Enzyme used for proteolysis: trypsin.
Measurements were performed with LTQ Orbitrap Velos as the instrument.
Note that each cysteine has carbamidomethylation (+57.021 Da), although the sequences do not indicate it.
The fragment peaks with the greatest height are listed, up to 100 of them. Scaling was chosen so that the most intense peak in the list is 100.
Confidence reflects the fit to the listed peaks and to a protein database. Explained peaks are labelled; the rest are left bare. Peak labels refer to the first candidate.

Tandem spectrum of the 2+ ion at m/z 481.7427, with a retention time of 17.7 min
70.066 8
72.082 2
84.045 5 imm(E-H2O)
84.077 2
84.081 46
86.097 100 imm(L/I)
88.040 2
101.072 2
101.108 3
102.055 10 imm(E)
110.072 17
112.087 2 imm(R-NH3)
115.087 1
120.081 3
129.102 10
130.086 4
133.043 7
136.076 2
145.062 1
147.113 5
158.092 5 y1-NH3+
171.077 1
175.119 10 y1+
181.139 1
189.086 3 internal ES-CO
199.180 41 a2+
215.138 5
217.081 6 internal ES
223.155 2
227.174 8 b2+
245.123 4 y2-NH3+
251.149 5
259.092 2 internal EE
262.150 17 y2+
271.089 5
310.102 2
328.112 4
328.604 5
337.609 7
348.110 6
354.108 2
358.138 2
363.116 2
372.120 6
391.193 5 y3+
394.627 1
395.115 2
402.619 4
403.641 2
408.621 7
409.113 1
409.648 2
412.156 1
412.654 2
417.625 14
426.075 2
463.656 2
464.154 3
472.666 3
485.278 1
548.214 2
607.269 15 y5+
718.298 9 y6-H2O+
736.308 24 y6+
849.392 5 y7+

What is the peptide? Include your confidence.
LLESEESR - 0.99

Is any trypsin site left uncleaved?
The peptide contains none.

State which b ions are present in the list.
b2.